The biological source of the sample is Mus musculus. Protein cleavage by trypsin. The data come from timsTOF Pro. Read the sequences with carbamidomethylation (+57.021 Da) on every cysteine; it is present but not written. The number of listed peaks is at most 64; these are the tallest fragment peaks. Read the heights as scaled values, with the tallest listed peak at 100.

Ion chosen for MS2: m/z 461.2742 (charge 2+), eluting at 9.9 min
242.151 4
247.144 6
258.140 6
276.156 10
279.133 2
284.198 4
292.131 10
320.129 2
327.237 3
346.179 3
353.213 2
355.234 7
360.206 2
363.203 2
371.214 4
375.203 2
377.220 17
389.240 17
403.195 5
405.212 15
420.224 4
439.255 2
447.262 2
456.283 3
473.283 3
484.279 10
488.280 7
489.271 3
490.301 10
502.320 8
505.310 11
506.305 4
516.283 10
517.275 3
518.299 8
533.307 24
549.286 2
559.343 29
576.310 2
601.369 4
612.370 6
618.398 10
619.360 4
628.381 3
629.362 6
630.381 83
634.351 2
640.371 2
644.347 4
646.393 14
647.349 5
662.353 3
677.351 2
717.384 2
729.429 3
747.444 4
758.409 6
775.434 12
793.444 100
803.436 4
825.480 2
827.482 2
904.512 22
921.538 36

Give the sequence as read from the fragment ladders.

The precursor's neutral mass is 920.534 Da, given m/z 461.2742 and charge 2+.

Stepping through the y ions from the C-terminus, beginning from water plus a proton (19.018):
y2 276.156: +257.138 = a mass that would fit E + K, or R + T
y3 389.240: +113.084 = L/I
y4 502.320: +113.080 = L/I
y5 559.343: +57.023 = G
y6 630.381: +71.038 = A
y7 793.444: +163.063 = Y
The whole peptide (MH+) lies 128.10 above the last y ion, matching K

From a start of one proton (1.007), the b ions read from the N-terminal end:
b(n) 363.203: +362.196 = a gap (residues unknown)
b(n) 420.224: +57.021 = G
b(n) 533.307: +113.083 = L/I
b(n) 646.393: +113.086 = L/I
b(n) 775.434: +129.041 = E
The whole peptide (MH+ - H2O) lies 128.10 above the last b ion, matching K

This spectrum was matched to KYAGLLEK, which has a computed mass of 920.533 Da. Telling L from I takes more than these masses.

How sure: secure
Annotation: 242.151 internal AGL; 258.140 y2-H2O; 276.156 y2; 284.198 internal GLL; 292.131 internal YAG; 346.179 b3-NH3; 355.234 internal AGLL; 363.203 b3; 389.240 y3; 403.195 b4-NH3; 405.212 internal YAGL; 420.224 b4; 502.320 y4; 505.310 a5; 516.283 b5-NH3; 533.307 b5; 559.343 y5; 612.370 y6-H2O; 618.398 a6; 628.381 b6-H2O; 629.362 b6-NH3; 630.381 y6; 646.393 b6; 747.444 a7; 758.409 b7-NH3; 775.434 b7; 793.444 y7; 921.538 parent